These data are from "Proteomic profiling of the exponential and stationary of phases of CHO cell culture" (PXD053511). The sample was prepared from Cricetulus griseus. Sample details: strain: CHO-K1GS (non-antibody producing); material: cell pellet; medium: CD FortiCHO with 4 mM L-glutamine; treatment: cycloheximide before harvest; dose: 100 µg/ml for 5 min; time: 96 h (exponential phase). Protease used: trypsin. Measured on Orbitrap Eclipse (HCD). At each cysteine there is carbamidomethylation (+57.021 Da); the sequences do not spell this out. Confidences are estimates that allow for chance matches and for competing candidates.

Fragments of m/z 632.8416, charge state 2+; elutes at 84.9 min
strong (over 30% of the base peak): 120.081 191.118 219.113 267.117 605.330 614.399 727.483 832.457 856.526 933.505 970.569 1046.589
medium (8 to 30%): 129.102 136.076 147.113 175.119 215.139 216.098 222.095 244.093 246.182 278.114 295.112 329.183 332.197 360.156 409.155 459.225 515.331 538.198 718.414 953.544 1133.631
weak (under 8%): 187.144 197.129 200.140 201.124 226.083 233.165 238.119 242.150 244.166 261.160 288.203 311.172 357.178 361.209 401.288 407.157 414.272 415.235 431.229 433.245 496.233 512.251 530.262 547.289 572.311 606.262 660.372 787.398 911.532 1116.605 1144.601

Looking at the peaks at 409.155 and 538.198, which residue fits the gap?
Gap: 129.043 | Match: glutamate (E) | Residue mass: 129.043

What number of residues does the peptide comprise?
10 residues long.

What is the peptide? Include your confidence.
MYNEIVNLLR
Est. probability: 0.99
Lower-ranked matches: none

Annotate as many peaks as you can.
136.08 [immonium Y] | 175.12 [y(1)] | 267.12 [a(2)] | 288.20 [y(2)] | 295.11 [b(2)] | 357.18 [internal-NEI] | 401.29 [y(3)] | 407.16 [internal-YNE] | 409.16 [b(3)] | 515.33 [y(4)] | 538.20 [b(4)] | 614.40 [y(5)] | 727.48 [y(6)] | 856.53 [y(7)] | 953.54 [y(8)-NH3] | 970.57 [y(8)] | 1116.61 [y(9)-NH3] | 1133.63 [y(9)]